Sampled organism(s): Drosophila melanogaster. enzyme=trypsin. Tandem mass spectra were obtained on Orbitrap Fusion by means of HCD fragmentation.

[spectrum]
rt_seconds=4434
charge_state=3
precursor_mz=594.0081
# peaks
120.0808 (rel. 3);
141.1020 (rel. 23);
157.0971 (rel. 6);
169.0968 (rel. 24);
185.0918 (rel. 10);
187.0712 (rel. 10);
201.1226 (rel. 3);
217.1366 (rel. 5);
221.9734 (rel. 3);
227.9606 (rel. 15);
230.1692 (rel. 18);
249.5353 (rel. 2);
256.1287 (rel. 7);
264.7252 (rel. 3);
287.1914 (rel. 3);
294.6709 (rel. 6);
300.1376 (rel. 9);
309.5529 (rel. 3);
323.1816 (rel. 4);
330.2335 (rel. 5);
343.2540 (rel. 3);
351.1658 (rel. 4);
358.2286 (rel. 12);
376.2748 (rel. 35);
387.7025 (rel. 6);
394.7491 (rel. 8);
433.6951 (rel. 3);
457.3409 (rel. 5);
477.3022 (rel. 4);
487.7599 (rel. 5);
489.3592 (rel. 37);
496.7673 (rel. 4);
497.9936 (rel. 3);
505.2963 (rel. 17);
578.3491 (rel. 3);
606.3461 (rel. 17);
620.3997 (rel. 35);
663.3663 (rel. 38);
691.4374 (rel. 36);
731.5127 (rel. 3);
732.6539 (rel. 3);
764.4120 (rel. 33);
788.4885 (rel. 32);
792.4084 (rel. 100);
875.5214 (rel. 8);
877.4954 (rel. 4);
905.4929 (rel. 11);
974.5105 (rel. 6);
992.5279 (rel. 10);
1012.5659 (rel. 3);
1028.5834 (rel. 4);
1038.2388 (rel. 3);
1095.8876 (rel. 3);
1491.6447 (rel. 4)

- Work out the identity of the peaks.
  376.2748  y1
489.3592  y2
620.3997  y3
691.4374  y4
788.4885  y5
394.7491  y5^2
875.5214  y6
287.1914  b1
358.2286  b2
505.2963  b3
606.3461  b4
663.3663  b5
792.4084  b6
905.4929  b7
992.5279  b8
974.5105  b8-H2O
330.2335  a2
477.3022  a3
578.3491  a4
764.4120  a6
877.4954  a7
141.1020  internal PA-CO
157.0971  internal SP-CO
169.0968  internal PA
185.0918  internal SP
187.0712  internal GE
201.1226  internal IS
256.1287  internal SPA
300.1376  internal PAM
120.0808  F immonium
230.1692  intact tag

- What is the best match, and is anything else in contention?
  [TMT6plex]-GAFTGEISPAMLK[TMT6plex]
Chance of being right: 99%

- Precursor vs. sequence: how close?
  With a calculated m/z of 594.0075, the error comes to +1.0 ppm.

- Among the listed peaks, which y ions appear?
  y1, y2, y3, y4, y5 and y6.

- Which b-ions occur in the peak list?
  b1, b2, b3, b4, b5, b6, b7 and b8.

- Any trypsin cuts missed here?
  Count: 0.